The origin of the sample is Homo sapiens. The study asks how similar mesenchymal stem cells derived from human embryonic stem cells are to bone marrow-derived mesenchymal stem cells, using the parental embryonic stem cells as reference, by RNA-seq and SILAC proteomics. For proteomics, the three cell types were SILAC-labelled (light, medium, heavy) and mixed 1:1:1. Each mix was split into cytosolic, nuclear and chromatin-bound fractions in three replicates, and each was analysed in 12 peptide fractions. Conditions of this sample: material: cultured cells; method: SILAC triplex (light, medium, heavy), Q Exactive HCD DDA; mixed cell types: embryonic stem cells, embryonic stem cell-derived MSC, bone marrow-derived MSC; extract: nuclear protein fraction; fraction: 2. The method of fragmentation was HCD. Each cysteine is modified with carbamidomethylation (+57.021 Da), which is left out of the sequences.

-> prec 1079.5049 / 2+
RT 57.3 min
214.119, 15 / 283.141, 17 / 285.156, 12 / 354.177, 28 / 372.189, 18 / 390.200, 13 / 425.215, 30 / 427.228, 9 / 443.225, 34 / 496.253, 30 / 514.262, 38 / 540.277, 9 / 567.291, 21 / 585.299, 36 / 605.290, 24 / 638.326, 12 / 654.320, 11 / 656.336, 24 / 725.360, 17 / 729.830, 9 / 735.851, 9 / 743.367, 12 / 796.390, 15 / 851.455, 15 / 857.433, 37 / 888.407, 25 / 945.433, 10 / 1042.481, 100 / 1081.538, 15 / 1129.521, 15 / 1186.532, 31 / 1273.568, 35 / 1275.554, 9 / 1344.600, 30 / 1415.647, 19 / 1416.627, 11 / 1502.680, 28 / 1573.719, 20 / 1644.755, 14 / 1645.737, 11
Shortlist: {"AAAASAAAASAASGSPGPGEGSAGGEK": "99%"}
Mods: none
Chemical formula: C86H140N28O37
Error: +0.8 ppm
Matched intensity: 81%
Bonds covered: 17 of 26
Protein match: Transcription intermediary factor 1-beta (TRIM28, Q13263)
Position in protein: 5-31
Species: Homo sapiens
Order not fixed by the main ion series: P18-E20, G21-A23, G24-K27
Marked peaks: 214.12 -> b3, 285.16 -> b4, 354.18 -> b5-H2O, 372.19 -> b5, 390.20 -> y4, 425.22 -> b6-H2O, 443.23 -> b6, 496.25 -> b7-H2O, 514.26 -> b7, 567.29 -> b8-H2O, 585.30 -> b8, 605.29 -> y7, 638.33 -> b9-H2O, 656.34 -> b9, 725.36 -> b10-H2O, 743.37 -> b10, 796.39 -> b11-H2O, 888.41 -> y10, 945.43 -> y11, 1042.48 -> y12, 1129.52 -> y13, 1186.53 -> y14, 1273.57 -> y15, 1344.60 -> y16, 1415.65 -> y17, 1502.68 -> y18, 1573.72 -> y19, 1644.76 -> y20